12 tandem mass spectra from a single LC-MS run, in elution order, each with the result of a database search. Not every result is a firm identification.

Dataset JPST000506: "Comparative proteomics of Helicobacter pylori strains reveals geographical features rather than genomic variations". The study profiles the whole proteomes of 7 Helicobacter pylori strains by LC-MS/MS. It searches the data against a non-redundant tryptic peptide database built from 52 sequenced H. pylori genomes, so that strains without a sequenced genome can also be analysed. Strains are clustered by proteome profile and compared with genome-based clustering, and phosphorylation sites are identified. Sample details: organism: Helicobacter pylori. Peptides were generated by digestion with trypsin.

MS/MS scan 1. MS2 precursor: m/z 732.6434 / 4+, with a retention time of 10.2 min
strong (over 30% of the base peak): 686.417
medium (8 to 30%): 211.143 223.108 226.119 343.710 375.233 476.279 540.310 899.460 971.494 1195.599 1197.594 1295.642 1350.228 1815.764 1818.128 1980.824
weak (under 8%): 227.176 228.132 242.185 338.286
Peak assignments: 211.143 -> int(PL), 227.176 -> b2, 343.710 -> y6++, 476.279 -> y4, 540.310 -> int(PLSNK), 686.417 -> y6, 1195.599 -> b9, 1295.642 -> y11
First choice: LLWDRYPNHPLLLETSYEPLSNKK selected as M+1 [tentative, 60%]

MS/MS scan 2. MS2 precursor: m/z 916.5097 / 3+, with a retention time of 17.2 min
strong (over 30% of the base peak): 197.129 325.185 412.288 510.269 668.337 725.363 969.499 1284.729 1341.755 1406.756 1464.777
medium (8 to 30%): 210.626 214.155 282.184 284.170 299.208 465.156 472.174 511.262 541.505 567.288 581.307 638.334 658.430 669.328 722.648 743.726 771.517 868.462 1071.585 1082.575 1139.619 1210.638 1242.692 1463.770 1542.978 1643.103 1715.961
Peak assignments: 197.129 -> int(VP), 282.184 -> b2-NH3, 284.170 -> y2, 299.208 -> b2, 325.185 -> int(PVQ), 412.288 -> b3, 510.269 -> y4, 581.307 -> y5, 658.430 -> b5, 668.337 -> y6, 771.517 -> b6, 868.462 -> y8, 969.499 -> y9, 1082.575 -> y10, 1210.638 -> y11, 1242.692 -> b10, 1341.755 -> b11, 1406.756 -> y13
First choice: [Carbamidomethyl]-KLIVFLNENNVPVQLTSISAPEHK [leaning, 65%]; alternatively K[Carbamidomethyl]LIVFLNENNVPVQLTSISAPEHK [doubtful, 5%]

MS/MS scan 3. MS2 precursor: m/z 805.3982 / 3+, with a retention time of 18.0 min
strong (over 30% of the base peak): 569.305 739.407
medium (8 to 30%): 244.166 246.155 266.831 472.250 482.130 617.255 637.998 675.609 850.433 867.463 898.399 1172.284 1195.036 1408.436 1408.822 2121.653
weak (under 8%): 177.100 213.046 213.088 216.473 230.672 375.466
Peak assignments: 213.088 -> b2, 246.155 -> y2, 472.250 -> y4, 569.305 -> y5, 617.255 -> b5, 739.407 -> y7, 850.433 -> y8-NH3, 867.463 -> y8, 898.399 -> b8-NH3
First choice: PDFEQNLATTTTDIQGLPPEAR [tentative, 45%]; alternatively PDFEQNIATTTTDIQGLPPEAR [tentative, 45%]

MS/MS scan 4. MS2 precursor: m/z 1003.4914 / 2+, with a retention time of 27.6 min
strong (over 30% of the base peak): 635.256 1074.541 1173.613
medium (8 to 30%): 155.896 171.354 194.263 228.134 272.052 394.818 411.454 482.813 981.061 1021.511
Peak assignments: 228.134 -> b2, 635.256 -> y6, 1074.541 -> y11, 1173.613 -> y12
First choice: LNEN[Deamidated]DFVVGAVVISDDGNK [tentative, 55%]

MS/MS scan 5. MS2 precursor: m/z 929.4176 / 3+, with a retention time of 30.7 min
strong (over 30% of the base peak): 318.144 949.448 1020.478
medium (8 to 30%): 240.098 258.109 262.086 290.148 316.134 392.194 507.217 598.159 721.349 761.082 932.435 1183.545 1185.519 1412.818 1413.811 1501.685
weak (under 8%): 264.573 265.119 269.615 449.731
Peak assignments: 258.109 -> b3-H2O, 262.086 -> int(TC[Carbamidomethyl]), 265.119 -> int(YT), 316.134 -> int(PMS), 318.144 -> int(PGY), 392.194 -> y3, 721.349 -> y6, 932.435 -> y8-NH3, 949.448 -> y8, 1020.478 -> y9, 1183.545 -> y10, 1185.519 -> b11
First choice: STSITC[Carbamidomethyl]SLN[Deamidated]GYTPGYYAPMSIENMK [fairly confident, 90%]

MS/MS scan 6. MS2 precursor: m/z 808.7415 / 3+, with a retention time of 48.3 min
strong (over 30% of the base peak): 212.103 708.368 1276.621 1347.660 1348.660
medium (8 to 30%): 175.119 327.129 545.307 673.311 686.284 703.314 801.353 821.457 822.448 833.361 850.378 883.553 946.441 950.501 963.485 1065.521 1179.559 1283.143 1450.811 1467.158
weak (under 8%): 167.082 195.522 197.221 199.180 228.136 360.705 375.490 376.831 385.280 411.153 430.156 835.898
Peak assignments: 175.119 -> y1, 212.103 -> int(PN), 327.129 -> int(PND), 545.307 -> y4, 686.284 -> b6-NH3, 703.314 -> b6, 708.368 -> y5, 821.457 -> y6, 833.361 -> b7-NH3, 850.378 -> b7, 946.441 -> b8-NH3, 950.501 -> y7, 963.485 -> b8, 1065.521 -> y8, 1179.559 -> y9, 1276.621 -> y10, 1347.660 -> y11, 1348.660 -> y11 isotope
First choice: QFNNQAFLIAPNDELYEQIR selected as M+1 [tentative, 50%]; alternatively QFNNQAFLIAPNDEIYEQIR selected as M+1 [tentative, 50%]

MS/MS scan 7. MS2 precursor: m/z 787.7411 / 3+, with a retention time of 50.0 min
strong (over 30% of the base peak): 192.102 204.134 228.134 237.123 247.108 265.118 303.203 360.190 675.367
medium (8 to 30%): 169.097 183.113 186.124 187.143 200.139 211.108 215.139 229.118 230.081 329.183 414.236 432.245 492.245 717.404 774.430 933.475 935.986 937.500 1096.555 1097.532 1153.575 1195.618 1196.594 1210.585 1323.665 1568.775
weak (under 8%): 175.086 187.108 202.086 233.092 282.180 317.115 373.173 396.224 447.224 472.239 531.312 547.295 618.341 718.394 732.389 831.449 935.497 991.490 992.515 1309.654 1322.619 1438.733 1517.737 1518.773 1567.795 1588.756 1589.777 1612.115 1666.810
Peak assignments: 169.097 -> int(PA), 186.124 -> y2-H2O, 187.108 -> y2-NH3, 187.143 -> int(TI-CO), 200.139 -> int(IN-CO), 204.134 -> y2, 211.108 -> int(VE-H2O), 215.139 -> int(TI), 228.134 -> int(IN), 229.118 -> int(VE), 237.123 -> a2, 247.108 -> b2-H2O, 265.118 -> b2, 282.180 -> int(PAI), 303.203 -> y3, 329.183 -> y7-H2O++, 360.190 -> b3-H2O, 373.173 -> int(GSVE), 396.224 -> int(INPA), 414.236 -> y4-H2O, 432.245 -> y4, 492.245 -> b4, 531.312 -> y5, 547.295 -> int(PAIAH[Carbamidomethyl]), 618.341 -> y6, 675.367 -> y7, 774.430 -> y8, 935.497 -> y18++, 937.500 -> y9, 992.515 -> y19++, 1153.575 -> y11
First choice: YTINPAIAH[Carbamidomethyl]GISEYVGSVEVGK [leaning, 70%]

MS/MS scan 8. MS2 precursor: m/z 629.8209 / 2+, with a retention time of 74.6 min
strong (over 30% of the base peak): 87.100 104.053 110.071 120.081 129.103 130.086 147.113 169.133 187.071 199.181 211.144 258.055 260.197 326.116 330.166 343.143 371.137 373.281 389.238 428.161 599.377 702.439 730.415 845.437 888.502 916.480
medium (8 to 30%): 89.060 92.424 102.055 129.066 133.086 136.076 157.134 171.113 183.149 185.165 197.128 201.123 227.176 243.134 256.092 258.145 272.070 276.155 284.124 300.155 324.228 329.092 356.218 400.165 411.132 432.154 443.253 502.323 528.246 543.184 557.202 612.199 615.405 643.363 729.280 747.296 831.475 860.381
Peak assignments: 102.055 -> imm E, 129.103 -> y1-H2O, 130.086 -> y1-NH3, 147.113 -> y1, 258.055 -> b2, 260.197 -> y2, 300.155 -> int(LGE), 330.166 -> int(ESL), 343.143 -> a3, 356.218 -> int(LEL), 371.137 -> b3, 373.281 -> y3, 400.165 -> a4, 411.132 -> b4-NH3, 428.161 -> b4, 443.253 -> int(SLEL), 502.323 -> y4, 557.202 -> b5, 615.405 -> y5, 702.439 -> y6, 831.475 -> y7, 888.502 -> y8
First choice: C[Carbamidomethyl]N[Ammonia-loss]LGESLELLK [leaning, 75%]

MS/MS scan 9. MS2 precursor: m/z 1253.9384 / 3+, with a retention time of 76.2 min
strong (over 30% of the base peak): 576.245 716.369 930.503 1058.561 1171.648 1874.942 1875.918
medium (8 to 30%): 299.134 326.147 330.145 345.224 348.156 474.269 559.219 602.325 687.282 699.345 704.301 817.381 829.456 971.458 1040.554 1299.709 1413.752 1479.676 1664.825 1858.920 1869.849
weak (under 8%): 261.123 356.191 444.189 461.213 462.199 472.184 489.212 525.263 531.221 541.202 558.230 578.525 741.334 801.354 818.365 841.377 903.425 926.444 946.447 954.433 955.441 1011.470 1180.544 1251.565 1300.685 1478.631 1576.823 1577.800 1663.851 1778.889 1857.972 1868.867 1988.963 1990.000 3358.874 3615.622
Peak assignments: 261.123 -> int(PY), 326.147 -> b3, 330.145 -> int(PYS-H2O), 345.224 -> y3, 348.156 -> int(PYS), 444.189 -> int(NQNS), 461.213 -> a4, 462.199 -> int(NPYS), 472.184 -> b4-NH3, 474.269 -> y4, 489.212 -> b4, 558.230 -> b5-H2O, 559.219 -> b5-NH3, 576.245 -> b5, 602.325 -> y5, 699.345 -> y6-NH3, 716.369 -> y6, 801.354 -> b7, 829.456 -> y7, 930.503 -> y8, 954.433 -> b9-NH3, 955.441 -> b9-NH3 isotope, 971.458 -> b9, 1040.554 -> y9-H2O, 1058.561 -> y9, 1171.648 -> y10, 1299.709 -> y11, 1413.752 -> y12, 1576.823 -> y13, 1663.851 -> y14
First choice: NNPYSPQGIDTNYYLNQNSYNQIQTINQELGR [leaning, 75%]; alternatively NNPYSPQGIETNYYLNQNAYNQIQTINQELGR selected as M+2 [doubtful, 10%]

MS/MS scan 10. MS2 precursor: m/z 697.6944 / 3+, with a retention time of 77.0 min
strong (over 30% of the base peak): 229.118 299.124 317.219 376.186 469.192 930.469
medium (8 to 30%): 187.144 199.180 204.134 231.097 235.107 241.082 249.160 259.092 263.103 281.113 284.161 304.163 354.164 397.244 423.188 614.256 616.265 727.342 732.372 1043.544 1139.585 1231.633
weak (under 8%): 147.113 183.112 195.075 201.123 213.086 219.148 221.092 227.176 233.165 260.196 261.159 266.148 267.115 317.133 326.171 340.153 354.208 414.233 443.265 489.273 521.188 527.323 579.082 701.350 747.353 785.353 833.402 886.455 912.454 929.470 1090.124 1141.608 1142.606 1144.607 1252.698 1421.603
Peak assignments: 183.112 -> int(IS-H2O), 199.180 -> int(II-CO), 201.123 -> int(IS), 204.134 -> y1, 227.176 -> int(II), 229.118 -> int(LD), 231.097 -> a2, 233.165 -> int(FI-CO), 235.107 -> int(DF-CO), 241.082 -> b2-H2O, 259.092 -> b2, 261.159 -> int(FI), 263.103 -> int(DF), 317.219 -> y2, 354.164 -> b3-H2O, 376.186 -> int(LDF), 414.233 -> y3-H2O, 469.192 -> b4-H2O, 489.273 -> int(LDFI), 614.256 -> int(PTHYD), 616.265 -> b5-H2O, 727.342 -> int(PTHYDL), 732.372 -> y5, 747.353 -> b6, 833.402 -> y6, 912.454 -> y7-H2O, 929.470 -> b8-H2O, 930.469 -> y7, 1043.544 -> y8, 1144.607 -> y9, 1231.633 -> y10
First choice: EELDFIISTIPTHYDLK[Carbamidomethyl] [tentative, 40%]; alternatively EELDFIISTIPTH[Carbamidomethyl]YDLK [doubtful, 25%]; alternatively EELDFIISTIPTHYD[Carbamidomethyl]LK [doubtful, 5%]

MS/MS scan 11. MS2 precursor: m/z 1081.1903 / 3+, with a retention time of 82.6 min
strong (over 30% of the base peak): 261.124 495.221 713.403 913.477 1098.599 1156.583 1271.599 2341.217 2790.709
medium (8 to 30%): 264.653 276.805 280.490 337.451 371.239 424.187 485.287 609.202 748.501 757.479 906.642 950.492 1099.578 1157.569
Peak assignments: 261.124 -> int(PY), 371.239 -> y3, 424.187 -> int(PYY), 485.287 -> y4, 713.403 -> y6, 913.477 -> y8, 1098.599 -> b12, 1156.583 -> y10, 1271.599 -> y11
First choice: AAGLPAGYNLAVPYYATNYN[Deamidated]GWAEVENPVR [tentative, 60%]

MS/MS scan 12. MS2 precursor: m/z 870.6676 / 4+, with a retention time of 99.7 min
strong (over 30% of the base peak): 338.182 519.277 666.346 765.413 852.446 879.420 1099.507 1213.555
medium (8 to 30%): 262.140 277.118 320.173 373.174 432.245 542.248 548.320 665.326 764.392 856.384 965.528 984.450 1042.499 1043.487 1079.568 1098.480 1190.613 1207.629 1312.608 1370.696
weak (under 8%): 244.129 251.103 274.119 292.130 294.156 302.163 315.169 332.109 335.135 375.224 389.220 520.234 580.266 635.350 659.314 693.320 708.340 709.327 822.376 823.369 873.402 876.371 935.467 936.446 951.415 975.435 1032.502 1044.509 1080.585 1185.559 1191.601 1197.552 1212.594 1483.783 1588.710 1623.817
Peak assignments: -
First choice: unidentified